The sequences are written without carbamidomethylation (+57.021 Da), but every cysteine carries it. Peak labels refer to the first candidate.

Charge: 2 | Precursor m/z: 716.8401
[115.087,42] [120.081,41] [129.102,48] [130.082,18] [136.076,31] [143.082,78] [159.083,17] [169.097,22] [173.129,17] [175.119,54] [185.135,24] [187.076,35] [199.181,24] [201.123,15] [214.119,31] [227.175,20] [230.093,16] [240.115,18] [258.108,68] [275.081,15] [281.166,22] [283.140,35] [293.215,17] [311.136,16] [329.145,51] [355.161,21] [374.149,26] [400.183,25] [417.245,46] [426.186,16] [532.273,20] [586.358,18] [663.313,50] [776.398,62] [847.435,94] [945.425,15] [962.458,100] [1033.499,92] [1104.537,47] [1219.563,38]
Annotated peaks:
175.12  y1
417.25  y3
532.27  y4
663.31  y5
776.40  y6
847.44  y7
962.46  y8
1033.50  y9
1104.54  y10
1219.56  y11
143.08  b2
214.12  b3
329.15  b4
400.18  b5
311.14  b4-H2O
115.09  a2
258.11  internal-AAD
Best hit: AAADAADALMDLER
Certainty: 99%
Chemical formula: C58H97N17O23S; Mass error: -0.5 ppm; Explained intensity: 63%; Precursor neutral mass: 1431.666 Da; Residues whose order the peaks leave open: L12-E13

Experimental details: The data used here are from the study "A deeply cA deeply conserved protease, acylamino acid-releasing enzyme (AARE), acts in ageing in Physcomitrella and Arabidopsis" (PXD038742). Recorded for this sample: organism: Physcomitrella patens. Proteins were cut into peptides with trypsin. The instrument used was Q Exactive.